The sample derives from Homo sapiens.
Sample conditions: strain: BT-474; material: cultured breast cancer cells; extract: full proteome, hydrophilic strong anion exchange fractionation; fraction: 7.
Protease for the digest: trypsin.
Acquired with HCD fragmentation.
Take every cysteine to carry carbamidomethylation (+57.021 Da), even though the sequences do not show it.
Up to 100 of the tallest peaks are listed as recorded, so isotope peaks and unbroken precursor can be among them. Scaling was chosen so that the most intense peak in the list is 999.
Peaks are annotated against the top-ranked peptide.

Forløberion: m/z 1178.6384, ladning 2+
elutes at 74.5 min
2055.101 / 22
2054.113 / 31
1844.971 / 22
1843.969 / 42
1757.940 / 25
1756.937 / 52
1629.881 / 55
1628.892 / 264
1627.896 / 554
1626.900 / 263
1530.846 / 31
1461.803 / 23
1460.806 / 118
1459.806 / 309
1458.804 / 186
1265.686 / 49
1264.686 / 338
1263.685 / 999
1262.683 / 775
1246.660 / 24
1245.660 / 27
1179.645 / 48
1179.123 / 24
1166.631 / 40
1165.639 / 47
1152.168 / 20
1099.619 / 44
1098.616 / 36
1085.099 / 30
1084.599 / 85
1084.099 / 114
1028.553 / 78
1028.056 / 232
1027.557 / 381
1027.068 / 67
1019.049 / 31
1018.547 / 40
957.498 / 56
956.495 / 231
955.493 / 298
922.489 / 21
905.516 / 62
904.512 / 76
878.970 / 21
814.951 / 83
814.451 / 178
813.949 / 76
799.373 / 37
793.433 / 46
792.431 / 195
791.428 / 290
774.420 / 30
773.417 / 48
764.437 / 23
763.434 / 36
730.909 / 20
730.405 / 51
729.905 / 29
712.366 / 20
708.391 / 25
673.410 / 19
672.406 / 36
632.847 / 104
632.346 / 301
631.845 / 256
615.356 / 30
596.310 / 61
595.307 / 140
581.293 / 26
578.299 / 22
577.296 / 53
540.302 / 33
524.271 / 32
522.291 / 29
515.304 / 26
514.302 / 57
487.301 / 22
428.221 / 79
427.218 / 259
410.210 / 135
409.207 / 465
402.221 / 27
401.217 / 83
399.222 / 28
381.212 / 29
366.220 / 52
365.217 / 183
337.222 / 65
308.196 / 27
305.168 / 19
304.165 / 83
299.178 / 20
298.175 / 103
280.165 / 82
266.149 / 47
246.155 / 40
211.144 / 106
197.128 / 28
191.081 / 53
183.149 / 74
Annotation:
- y2 +AR, 246.155
- y4 +QL, 487.301
- y5 +Q, 615.356
- y8 +PNE, 955.493
- y10 +PI, 1165.639
- y11 +P, 1262.683
- y11^2+, 631.845
- y13 +PV, 1458.804
- y13^2+, 729.905
- y15 +PA, 1626.900
- y15^2+, 813.949
- b1 +[+43.0058]-F, 191.081
- b2 +I, 304.165
- b3 +P, 401.217
- b4 +L, 514.302
- y11-NH3, 1245.660
- y19-NH3^2+, 1018.547
- b6-H2O, 712.366
- PAP internal, 266.149
- PLS-H2O internal, 280.165
- PLS internal, 298.175
- PPI internal, 308.196
- PAPV internal, 365.217
- PLSE internal, 427.218
- PLSEP internal, 524.271
- PLSEPA internal, 595.307
- PLS internal isotope, 299.178
- b2 isotope, 305.168
- PAPV internal isotope, 366.220
- b3 isotope, 402.221
- PLSE internal isotope, 428.221
- b4 isotope, 515.304
- PLSEPA internal isotope, 596.310
- y11^2+ isotope, 632.346
- y11^2+ 2nd isotope, 632.847
- y13^2+ isotope, 730.405
- y13^2+ 2nd isotope, 730.909
- y8 isotope, 956.495
- y8 2nd isotope, 957.498
- y19-NH3^2+ isotope, 1019.049
- y11-NH3 isotope, 1246.660
- y11 isotope, 1263.685
- y11 2nd isotope, 1264.686
- y11 3rd isotope, 1265.686
- y13 isotope, 1459.806
- y13 2nd isotope, 1460.806
- y13 3rd isotope, 1461.803
Leading candidate: [+43.0058]-FIPLSEPAPVPPIPNEQQLAR 99%
Molecular formula: C108H170N28O31
Calculated mass: 2355.2587 Da
Precursor error: +1.5 ppm
Bond coverage: 12 of 20
Neutral mass: 2355.262 Da
Residues whose order the peaks leave open: S5-E6, P7-A8, P9-V10, P12-I13, P14-E16, Q18-L19, A20-R21